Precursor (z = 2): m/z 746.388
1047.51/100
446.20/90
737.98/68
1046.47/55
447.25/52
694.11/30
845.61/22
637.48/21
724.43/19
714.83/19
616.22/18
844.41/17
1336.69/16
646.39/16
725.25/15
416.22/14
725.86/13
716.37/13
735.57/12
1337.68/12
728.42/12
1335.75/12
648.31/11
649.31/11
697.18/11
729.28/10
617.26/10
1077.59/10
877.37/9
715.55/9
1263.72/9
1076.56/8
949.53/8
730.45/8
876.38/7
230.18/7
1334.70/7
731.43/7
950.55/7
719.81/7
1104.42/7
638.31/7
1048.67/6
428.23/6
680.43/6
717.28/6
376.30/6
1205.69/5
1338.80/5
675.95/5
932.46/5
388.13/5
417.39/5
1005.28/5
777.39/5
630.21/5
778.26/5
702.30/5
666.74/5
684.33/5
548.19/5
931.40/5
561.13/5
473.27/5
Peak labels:
* 446.20 = y4
* 561.13 = y5
* 648.31 = y6
* 777.39 = y7
* 876.38 = y8
* 1076.56 = y10
* 416.22 = b1
* 616.22 = b3
* 715.55 = b4
* 844.41 = b5
* 931.40 = b6
* 1046.47 = b7
* 428.23 = y4-H2O
* 630.21 = y6-H2O
* 388.13 = a1
* 417.39 = b1 isotope
Top candidate: [TMT6plex]-WAEVESDGTIR
Confidence: 99%
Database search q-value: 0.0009
Source protein: Polymer-forming cytoskeletal family protein (PAPYR_5261, A0ABQ8UQI2)
Protein positions: 12-22
Organism: Paratrimastix pyriformis
Precursor neutral mass: 1490.761 Da

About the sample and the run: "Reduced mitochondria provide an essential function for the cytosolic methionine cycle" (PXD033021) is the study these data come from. Derived from Paratrimastix pyriformis. The sample: material: cells; tmt channels: differential centrifugation subcellular fractions (LOPIT). Enzyme: trypsin. Setup: Orbitrap Fusion, CID. The fragment scans are low resolution (about ±0.5 m/z).